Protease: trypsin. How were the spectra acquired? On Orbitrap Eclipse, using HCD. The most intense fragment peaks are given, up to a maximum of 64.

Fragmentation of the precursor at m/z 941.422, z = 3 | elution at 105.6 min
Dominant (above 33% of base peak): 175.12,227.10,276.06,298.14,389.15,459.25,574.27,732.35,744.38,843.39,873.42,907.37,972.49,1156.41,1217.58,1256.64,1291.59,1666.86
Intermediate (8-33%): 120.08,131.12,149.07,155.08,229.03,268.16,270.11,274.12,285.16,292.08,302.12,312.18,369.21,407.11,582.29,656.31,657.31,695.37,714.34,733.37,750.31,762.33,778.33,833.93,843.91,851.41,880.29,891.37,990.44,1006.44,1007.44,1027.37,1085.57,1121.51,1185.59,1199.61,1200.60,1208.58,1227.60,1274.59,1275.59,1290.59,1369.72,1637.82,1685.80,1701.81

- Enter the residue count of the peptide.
  25 amino acid residues.

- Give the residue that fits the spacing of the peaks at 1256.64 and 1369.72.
  Observed 113.08, residue mass 113.08, matched to leucine or isoleucine (L/I).

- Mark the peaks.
    120.08 Imm-F
  155.08 int PG
  175.12 y1
  227.10 int EP
  270.11 int DPG
  276.06 int C(cam)D
  285.16 int LGN
  292.08 b2
  298.14 int PEA
  302.12 int PGM(ox)
  312.18 y2
  407.11 b3
  459.25 y3
  574.27 y4
  582.29 int PEALGN
  744.38 y6
  833.93 y15++
  873.42 y7
  880.29 b8
  972.49 y8
  1027.37 b9
  1085.57 y9
  1156.41 b10
  1199.61 y10
  1208.58 y22++
  1256.64 y11
  1369.72 y12
  1666.86 y15

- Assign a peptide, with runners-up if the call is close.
  MC(cam)DPGM(ox)TAFEPEALGNLVEGLDFHR
Assignment confidence: 99%